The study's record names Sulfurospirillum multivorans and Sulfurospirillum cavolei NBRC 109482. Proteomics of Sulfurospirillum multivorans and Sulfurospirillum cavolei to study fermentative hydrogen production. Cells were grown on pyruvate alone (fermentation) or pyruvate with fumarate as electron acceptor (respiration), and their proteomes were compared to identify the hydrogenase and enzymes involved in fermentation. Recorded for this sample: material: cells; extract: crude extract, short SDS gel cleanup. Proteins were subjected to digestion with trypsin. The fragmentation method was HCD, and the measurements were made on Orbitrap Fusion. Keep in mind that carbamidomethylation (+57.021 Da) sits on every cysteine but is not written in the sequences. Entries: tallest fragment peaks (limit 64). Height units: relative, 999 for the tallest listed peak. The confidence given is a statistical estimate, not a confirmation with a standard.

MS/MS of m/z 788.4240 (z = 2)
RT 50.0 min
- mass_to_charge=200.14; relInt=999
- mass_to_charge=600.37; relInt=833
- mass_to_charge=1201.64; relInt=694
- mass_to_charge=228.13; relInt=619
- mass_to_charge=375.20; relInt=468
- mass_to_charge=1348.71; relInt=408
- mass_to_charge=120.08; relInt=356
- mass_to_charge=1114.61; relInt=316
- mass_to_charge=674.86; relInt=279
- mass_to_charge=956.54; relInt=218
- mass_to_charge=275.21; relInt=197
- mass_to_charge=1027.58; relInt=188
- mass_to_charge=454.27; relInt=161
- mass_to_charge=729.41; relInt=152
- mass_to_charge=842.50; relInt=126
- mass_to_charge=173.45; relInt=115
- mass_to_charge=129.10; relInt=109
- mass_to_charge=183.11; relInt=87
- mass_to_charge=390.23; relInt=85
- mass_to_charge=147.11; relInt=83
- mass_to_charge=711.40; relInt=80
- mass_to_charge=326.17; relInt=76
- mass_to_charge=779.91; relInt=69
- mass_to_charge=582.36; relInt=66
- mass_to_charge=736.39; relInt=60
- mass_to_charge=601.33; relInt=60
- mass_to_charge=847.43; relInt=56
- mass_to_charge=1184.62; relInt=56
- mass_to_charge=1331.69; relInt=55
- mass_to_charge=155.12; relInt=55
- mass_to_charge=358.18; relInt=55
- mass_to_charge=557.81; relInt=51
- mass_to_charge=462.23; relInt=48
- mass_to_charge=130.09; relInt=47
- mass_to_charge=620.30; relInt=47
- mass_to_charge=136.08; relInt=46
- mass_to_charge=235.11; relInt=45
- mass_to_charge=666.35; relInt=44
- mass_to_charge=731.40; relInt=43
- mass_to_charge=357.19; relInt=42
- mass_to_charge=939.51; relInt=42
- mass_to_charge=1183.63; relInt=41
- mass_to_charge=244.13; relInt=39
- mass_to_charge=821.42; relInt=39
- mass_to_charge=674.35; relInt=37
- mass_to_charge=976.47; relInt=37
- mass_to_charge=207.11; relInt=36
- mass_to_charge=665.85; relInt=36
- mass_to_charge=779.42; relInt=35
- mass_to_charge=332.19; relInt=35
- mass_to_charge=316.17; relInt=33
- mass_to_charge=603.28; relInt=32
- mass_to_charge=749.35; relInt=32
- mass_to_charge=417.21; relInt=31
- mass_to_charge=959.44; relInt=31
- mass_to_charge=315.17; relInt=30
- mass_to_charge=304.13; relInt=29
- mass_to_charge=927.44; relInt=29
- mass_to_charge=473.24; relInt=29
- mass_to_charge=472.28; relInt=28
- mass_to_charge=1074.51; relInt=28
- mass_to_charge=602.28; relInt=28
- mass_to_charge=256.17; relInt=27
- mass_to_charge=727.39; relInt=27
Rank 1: NLFSSANLEPLDKK (confident)
Modifications: none | Chemical formula: C70H114N18O23 | Theoretical neutral mass: 1574.8304 Da | Precursor error: +1.9 ppm | Share of listed intensity explained: 90% | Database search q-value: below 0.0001 | Source protein: Response regulator receiver (SMUL_2404, A0AA86E0E5) | Location: 127-140 | Observed mass: 1574.833 Da
Peak identities: immonium F 120.08, y1-H2O 129.10, y1-NH3 130.09, y1 147.11, a2 200.14, FS-CO internal 207.11, b2 228.13, FS internal 235.11, DK internal 244.13, y2 275.21, PLD internal 326.17, b3-H2O 357.19, b3-NH3 358.18, b3 375.20, y3 390.23, PLDK internal 454.27, b4 462.23, y10++ 557.81, y5-H2O 582.36, y5 600.37, y11++ 601.33, b6-NH3 603.28, b6 620.30, y12-H2O++ 665.85, y12-NH3++ 666.35, y12++ 674.86, y6-H2O 711.40, y6 729.41, y13++ 731.40, precursor-H2O++ 779.42, precursor-NH3++ 779.91, y7 842.50, b8 847.43, y8-NH3 939.51, y8 956.54, b9-NH3 959.44, b9 976.47, y9 1027.58, y10 1114.61, y11-H2O 1183.63, y11-NH3 1184.62, y11 1201.64, y12-NH3 1331.69, y12 1348.71